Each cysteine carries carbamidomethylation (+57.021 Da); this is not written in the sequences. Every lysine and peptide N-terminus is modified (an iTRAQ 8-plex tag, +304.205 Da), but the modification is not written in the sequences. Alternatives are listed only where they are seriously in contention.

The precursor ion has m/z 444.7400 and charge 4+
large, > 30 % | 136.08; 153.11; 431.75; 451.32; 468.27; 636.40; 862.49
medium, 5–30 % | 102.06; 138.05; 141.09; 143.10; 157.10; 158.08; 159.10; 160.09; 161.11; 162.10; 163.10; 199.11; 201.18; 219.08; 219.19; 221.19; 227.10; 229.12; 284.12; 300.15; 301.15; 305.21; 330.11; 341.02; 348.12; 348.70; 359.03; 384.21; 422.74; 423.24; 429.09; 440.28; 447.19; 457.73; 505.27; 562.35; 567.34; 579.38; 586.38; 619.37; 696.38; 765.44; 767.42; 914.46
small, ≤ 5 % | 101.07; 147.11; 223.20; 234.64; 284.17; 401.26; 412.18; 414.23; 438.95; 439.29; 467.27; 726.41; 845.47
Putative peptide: YVEAM(+15.99)PEGQK - 99%
Precursor mass error: -4.3 ppm
Bond coverage: 9 of 9
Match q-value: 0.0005
Protein match: Heat shock protein Hsp90 (HSP90, B7GEF7)
Residues whose order the peaks leave open: none
Fragment assignments:
imm. Q: 101.07
imm. E: 102.06
imm. Y: 136.08
internal-PE-CO: 199.11
internal-AM(+15.99): 219.08
internal-PE: 227.10
internal-VE: 229.12
internal-PEG: 284.12
internal-VEA: 300.15
cleaved tag: 305.21
internal-EAM(+15.99)-H2O: 330.11
internal-EAM(+15.99): 348.12
internal-PEGQ: 412.18
y5-H2O++: 422.74
y5-NH3++: 423.24
y5++: 431.75
a1: 440.28
internal-VEAM(+15.99): 447.19
y1: 451.32
b1: 468.27
y6++: 505.27
y2-NH3: 562.35
b2: 567.34
y2: 579.38
y3-NH3: 619.37
y3: 636.40
b3: 696.38
y4: 765.44
b4: 767.42
y5-NH3: 845.47
y5: 862.49
b5: 914.46

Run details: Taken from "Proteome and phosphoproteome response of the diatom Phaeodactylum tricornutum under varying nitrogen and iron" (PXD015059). The sample originates from Phaeodactylum tricornutum. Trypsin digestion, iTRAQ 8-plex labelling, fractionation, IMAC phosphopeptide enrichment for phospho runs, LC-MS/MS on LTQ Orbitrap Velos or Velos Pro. Sample details: material: cells. For digestion, trypsin was used. Tandem mass spectra were obtained on LTQ Orbitrap Velos.